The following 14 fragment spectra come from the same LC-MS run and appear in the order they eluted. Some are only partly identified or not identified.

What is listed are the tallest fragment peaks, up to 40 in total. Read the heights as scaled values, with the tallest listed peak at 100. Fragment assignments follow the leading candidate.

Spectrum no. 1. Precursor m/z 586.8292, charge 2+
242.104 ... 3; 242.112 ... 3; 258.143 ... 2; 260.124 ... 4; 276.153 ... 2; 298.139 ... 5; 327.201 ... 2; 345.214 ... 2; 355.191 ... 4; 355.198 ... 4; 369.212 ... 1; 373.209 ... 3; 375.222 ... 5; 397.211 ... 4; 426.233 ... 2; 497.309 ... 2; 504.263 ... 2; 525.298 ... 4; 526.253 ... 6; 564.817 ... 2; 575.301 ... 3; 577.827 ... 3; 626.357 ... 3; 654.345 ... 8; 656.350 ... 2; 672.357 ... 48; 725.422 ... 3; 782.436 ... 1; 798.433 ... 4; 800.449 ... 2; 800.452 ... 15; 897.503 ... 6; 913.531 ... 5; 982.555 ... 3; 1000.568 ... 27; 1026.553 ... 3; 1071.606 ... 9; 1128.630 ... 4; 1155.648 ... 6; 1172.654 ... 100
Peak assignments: no ion series assigned
Best candidate: no peptide assigned

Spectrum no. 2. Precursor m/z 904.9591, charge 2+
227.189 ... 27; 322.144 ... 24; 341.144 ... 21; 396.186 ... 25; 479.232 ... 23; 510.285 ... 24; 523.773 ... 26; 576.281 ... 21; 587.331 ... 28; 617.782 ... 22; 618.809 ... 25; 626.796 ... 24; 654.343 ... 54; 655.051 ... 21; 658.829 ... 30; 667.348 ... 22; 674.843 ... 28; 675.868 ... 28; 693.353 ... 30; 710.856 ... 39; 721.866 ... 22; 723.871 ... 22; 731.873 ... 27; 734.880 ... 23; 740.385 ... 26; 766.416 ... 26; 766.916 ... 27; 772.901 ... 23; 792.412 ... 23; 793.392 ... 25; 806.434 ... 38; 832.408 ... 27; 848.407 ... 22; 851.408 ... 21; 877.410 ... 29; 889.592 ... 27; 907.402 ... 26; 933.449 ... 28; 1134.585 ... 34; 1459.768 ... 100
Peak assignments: no ion series assigned
Best candidate: unassigned

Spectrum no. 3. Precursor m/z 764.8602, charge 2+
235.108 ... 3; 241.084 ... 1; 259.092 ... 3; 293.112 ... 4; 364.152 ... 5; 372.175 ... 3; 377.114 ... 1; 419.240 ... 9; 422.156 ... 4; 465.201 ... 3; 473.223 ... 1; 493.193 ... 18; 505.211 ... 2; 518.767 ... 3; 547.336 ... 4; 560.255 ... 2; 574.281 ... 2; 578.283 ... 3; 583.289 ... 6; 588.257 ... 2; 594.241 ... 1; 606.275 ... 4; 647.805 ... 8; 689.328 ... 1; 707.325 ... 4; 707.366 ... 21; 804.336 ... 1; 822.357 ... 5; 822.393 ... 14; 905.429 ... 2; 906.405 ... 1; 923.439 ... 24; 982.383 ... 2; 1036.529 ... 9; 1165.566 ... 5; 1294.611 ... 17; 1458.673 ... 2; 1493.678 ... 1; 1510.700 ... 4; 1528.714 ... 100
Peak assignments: no ion series assigned
Best candidate: no confident match

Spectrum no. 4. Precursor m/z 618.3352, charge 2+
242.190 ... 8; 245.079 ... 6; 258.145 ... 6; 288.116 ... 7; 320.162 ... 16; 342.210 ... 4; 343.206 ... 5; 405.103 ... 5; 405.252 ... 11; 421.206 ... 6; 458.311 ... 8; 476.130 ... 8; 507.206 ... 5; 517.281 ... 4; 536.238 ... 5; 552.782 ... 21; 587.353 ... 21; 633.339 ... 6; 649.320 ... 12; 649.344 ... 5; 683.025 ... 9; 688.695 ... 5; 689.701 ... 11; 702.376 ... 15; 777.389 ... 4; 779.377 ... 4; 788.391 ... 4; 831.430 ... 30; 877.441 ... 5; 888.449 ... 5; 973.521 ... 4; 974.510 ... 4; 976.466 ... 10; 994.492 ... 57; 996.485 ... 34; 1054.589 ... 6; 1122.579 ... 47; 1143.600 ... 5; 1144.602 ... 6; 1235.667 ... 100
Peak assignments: no ion series assigned
Best candidate: unassigned

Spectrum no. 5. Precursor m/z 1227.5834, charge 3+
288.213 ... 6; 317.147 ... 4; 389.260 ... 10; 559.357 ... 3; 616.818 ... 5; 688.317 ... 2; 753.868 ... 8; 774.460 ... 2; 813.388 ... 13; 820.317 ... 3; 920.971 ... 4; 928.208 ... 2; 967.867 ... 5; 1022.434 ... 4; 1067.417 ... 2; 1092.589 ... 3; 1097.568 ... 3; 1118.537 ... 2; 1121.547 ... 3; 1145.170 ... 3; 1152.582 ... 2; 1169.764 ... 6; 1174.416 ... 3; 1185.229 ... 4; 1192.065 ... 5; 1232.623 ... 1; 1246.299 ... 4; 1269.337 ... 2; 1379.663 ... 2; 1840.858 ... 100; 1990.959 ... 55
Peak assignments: no ion series assigned
Best candidate: none found

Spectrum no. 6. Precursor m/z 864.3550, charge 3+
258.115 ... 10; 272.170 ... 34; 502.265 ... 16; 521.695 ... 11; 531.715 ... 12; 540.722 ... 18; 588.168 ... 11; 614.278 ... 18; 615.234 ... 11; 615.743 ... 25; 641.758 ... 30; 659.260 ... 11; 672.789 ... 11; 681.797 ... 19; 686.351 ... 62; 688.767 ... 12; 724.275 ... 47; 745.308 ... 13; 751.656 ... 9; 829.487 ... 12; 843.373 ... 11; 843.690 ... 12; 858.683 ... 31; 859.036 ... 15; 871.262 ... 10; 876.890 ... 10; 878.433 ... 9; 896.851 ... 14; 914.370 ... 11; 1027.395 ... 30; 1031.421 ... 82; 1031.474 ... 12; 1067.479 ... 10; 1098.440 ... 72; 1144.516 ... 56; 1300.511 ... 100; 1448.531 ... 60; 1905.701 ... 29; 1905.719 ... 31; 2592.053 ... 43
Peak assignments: {"272.170": "y_2+", "502.265": "y_4+", "686.351": "y_6+", "1031.421": "y_9+", "1144.516": "y_10+", "681.797": "y_12++", "1027.395": "b_9+", "1098.440": "b_10+", "615.234": "b_11++", "1300.511": "b_12+", "724.275": "b_13++", "1905.719": "b_17+", "672.789": "y_12-H2O++", "540.722": "b_10-H2O++", "641.758": "b_12-H2O++", "858.683": "prec-NH3+++"}
Best candidate: EQTTHDEADAMAM(ox)IDDDPSTEPR, probability 90%

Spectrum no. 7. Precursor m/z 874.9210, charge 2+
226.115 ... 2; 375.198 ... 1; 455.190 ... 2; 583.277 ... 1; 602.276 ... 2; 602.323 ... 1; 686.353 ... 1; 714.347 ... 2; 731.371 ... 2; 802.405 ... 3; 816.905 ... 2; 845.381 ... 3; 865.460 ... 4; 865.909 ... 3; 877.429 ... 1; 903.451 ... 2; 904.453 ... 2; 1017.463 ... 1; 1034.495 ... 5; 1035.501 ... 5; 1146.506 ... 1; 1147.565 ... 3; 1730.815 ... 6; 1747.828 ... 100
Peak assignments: no ion series assigned
Best candidate: no reliable match
A peptide near this m/z would explain some peaks: DDKNQIMTAEGAVEAR, charge 2, m/z 874.42; its peaks: y_3+ 375.198, y_6+ 602.323, b_6+ 714.347, y_7+ 731.371, y_8+ 802.405, b_7+ 845.381, y_9+ 903.451, b_9+ 1017.463, y_10+ 1034.495, b_10+ 1146.506

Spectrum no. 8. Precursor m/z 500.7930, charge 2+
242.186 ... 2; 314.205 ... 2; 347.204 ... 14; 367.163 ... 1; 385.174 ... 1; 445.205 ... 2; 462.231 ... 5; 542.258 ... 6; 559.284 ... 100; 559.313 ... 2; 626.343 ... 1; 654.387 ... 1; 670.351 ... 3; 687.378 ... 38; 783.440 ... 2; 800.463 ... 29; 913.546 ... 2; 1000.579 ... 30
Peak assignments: no ion series assigned
Best candidate: no confident match

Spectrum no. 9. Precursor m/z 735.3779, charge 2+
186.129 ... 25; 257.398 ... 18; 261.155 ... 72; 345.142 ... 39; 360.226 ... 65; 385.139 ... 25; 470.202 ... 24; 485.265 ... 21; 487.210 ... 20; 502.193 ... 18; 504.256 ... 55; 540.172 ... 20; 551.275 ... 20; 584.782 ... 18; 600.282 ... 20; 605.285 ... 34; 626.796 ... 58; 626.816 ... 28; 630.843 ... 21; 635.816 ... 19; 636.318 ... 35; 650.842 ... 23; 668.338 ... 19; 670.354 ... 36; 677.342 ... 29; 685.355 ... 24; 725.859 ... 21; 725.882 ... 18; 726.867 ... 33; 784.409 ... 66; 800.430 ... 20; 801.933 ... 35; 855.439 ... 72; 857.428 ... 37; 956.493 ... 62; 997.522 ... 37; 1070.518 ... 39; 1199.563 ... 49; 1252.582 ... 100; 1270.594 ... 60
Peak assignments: no ion series assigned
Best candidate: no reliable match
A peptide near this m/z would explain some peaks: VVAENTANYFVGGK, charge 2, m/z 734.88; its peaks: y_3+ 261.155, y_4+ 360.226, y_6+ 670.354, b_7+ 685.355, y_8+ 855.439, y_11+ 1199.563

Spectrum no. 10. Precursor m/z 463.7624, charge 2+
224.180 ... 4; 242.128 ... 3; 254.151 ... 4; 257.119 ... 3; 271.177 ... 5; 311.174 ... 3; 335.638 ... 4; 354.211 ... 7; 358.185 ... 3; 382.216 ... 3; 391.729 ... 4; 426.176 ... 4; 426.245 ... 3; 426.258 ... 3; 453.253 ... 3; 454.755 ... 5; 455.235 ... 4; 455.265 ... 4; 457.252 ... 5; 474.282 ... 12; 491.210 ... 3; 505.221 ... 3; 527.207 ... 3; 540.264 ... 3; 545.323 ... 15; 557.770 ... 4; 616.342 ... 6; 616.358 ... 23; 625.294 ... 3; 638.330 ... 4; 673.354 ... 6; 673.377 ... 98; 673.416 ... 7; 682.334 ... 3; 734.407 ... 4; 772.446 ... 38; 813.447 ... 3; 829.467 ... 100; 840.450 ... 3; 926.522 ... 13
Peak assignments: no ion series assigned
Best candidate: unassigned

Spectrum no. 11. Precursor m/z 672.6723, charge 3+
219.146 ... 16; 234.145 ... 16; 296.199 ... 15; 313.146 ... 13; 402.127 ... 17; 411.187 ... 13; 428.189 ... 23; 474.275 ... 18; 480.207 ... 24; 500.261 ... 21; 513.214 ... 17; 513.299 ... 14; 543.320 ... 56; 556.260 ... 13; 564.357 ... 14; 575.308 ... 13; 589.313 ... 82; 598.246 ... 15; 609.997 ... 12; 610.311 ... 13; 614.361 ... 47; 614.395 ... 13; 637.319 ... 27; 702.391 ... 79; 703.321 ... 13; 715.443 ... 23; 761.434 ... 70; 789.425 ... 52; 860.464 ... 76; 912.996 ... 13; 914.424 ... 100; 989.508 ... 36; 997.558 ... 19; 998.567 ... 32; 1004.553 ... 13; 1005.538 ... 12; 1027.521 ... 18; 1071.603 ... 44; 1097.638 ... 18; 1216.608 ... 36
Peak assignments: no ion series assigned
Best candidate: unidentified

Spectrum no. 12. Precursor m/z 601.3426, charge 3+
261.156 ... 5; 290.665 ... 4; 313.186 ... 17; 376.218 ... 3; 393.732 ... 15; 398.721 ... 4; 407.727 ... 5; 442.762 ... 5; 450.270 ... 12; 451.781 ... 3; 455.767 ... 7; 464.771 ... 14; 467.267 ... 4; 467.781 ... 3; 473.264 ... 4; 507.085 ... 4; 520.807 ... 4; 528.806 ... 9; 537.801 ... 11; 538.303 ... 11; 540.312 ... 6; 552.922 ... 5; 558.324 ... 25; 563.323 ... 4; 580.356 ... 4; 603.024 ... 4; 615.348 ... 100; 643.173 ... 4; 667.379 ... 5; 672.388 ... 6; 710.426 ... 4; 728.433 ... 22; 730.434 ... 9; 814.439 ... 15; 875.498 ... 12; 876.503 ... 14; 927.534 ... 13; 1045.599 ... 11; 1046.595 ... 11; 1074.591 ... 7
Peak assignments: no ion series assigned
Best candidate: unassigned

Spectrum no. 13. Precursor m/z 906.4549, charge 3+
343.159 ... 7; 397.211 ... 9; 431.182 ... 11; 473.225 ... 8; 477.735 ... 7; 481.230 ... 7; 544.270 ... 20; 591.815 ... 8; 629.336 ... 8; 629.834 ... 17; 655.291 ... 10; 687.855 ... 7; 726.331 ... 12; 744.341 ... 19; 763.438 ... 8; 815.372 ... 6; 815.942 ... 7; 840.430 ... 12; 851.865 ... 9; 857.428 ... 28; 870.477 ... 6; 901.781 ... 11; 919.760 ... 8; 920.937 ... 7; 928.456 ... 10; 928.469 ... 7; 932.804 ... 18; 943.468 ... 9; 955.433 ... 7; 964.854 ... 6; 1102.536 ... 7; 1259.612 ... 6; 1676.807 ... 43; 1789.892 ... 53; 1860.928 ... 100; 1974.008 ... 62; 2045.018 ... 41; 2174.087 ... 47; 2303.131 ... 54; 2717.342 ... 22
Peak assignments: no ion series assigned
Best candidate: not identified

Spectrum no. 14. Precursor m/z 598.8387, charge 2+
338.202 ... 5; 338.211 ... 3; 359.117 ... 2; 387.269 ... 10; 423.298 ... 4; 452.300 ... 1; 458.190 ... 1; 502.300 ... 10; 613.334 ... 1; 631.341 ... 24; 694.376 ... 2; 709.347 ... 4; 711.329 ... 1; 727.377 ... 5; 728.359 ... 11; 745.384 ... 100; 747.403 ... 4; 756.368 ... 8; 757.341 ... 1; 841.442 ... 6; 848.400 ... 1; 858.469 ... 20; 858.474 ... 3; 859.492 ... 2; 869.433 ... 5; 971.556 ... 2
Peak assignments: no ion series assigned
Best candidate: no reliable match

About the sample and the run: Species: Caulobacter vibrioides NA1000. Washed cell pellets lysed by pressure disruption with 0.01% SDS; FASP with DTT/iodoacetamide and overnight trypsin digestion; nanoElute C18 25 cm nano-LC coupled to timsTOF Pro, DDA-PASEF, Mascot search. The sample: strain: NA1000; material: whole cells. The proteins underwent trypsin digestion. The mass spectrometer used for acquisition was timsTOF Pro.